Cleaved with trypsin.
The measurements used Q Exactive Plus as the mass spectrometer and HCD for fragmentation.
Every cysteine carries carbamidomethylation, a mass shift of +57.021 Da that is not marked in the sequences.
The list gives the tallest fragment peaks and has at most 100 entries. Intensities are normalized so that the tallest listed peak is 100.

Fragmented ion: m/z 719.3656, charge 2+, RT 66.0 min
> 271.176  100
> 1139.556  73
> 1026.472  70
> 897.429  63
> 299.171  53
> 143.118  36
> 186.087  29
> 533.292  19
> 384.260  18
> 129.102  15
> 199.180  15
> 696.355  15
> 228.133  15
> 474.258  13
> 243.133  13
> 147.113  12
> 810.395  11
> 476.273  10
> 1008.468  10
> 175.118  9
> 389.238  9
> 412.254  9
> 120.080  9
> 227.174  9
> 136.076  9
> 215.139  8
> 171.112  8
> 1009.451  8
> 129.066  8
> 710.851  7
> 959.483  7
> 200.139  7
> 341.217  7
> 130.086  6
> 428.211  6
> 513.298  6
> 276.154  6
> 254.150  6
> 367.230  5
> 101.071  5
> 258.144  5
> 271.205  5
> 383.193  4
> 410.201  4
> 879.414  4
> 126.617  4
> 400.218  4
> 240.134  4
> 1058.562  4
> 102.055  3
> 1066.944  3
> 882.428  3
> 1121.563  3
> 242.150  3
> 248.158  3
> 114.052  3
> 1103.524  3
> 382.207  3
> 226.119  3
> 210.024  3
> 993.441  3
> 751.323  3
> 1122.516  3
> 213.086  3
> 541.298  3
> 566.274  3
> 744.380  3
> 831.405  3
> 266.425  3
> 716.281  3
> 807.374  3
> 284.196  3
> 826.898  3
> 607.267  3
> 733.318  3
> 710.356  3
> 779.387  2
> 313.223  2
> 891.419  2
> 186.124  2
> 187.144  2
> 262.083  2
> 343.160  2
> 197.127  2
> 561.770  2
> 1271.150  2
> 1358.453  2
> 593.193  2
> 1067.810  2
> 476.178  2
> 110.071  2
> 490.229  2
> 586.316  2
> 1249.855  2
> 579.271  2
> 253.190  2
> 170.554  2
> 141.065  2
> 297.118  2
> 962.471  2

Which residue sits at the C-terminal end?
Residue: lysine (K).

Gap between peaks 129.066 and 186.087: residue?
Observed difference: 57.021. Matching residue: glycine (G). Residue mass: 57.021.

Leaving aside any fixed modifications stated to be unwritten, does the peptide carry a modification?
No, none.

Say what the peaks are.
147.113: y1 +K | 276.154: y2 +E | 389.238: y3 +L | 476.273: y4 +S | 533.292: y5 +G | 696.355: y6 +Y | 810.395: y7 +N | 897.429: y8 +S | 1026.472: y9 +E | 1139.556: y10 +L | 129.066: b2 +AG | 186.087: b3 +G | 299.171: b4 +I | 412.254: b5 +L | 541.298: b6 +E | 129.102: y1-H2O | 130.086: y1-NH3 | 258.144: y2-H2O | 879.414: y8-H2O | 1008.468: y9-H2O | 1009.451: y9-NH3 | 561.770: y10-NH3++ | 101.071: a2 | 271.176: a4 | 384.260: a5 | 513.298: a6 | 710.356: p-H2O++ | 710.851: p-NH3++ | 143.118: GI-CO internal | 171.112: GI internal | 199.180: IL-CO internal | 215.139: LE-CO internal | 227.174: IL internal | 228.133: GGI internal | 243.133: LE internal | 284.196: GIL internal | 341.217: GGIL internal | 102.055: immonium E | 136.076: immonium Y

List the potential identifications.
AGGILESNYGSLEK
Probability: 0.99
Runners-up: none found

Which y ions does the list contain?
y1, y2, y3, y4, y5, y6, y7, y8, y9 and y10.

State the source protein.
Pseudouridine synthase I TruA alpha/beta domain-containing protein (AXG93_3756s1390, A0A176VGR3), residues 195 to 208 (not unique: other genes encoding it, 1).

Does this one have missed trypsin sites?
It has none.